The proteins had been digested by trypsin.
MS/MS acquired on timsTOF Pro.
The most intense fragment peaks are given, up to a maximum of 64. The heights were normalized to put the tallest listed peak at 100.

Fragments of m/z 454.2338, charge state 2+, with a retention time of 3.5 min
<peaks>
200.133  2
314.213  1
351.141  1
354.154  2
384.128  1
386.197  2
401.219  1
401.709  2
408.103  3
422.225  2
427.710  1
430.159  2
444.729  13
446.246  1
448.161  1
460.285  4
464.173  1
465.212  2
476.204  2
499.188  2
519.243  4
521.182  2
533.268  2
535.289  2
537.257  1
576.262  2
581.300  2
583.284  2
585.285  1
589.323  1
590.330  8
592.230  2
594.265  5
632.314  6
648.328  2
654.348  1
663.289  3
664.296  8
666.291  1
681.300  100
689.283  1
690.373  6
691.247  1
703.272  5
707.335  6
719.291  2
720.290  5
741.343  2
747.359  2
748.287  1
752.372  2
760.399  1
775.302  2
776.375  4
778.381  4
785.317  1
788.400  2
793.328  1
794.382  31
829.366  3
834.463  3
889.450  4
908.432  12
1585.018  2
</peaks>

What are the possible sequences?
ILSGDTSSK - 99%

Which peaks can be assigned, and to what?
b3 at 314.213, y4 at 422.225, y5-H2O at 519.243, y5 at 537.257, y6-H2O at 576.262, y6 at 594.265, y7-H2O at 663.289, y7 at 681.300, y8-H2O at 776.375, y8 at 794.382

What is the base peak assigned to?
The peak at m/z 681.300 is the ion y7, which here means the last 7 residues (SGDTSSK), charge 1+.